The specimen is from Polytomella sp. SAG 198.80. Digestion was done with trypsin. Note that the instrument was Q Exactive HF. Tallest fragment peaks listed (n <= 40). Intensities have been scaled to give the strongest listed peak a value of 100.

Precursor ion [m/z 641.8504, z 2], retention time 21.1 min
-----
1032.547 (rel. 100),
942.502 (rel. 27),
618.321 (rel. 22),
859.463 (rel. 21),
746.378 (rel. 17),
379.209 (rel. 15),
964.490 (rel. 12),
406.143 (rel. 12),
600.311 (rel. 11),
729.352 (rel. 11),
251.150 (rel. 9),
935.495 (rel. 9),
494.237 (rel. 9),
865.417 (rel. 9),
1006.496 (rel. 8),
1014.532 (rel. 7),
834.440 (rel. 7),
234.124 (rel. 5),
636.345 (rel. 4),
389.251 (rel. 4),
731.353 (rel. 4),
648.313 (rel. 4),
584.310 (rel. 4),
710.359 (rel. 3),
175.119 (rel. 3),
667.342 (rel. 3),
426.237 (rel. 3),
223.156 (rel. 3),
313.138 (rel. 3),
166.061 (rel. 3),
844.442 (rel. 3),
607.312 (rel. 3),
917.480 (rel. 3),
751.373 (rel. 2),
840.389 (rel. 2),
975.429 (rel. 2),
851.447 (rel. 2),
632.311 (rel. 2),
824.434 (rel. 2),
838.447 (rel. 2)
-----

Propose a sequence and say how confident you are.
1) LHPTNIIN(+0.98)GFR: 0.99

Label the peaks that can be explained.
y1	175.119
a2	223.156
b2	251.150
y3	379.209
internal PTNI	426.237
y4	494.237
y7	834.440
y8-H2O	917.480
y8	935.495
y9-H2O	1014.532
y9	1032.547

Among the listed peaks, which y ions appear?
y1, y3, y4, y7, y8 and y9.

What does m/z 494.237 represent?
The peak at m/z 494.237 is the ion y4, which here means the last 4 residues (NGFR), charge 1+.

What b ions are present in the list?
b2.

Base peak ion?
The peak at m/z 1032.547 belongs to y9, i.e. the last 9 residues (PTNIINGFR), charge 1+.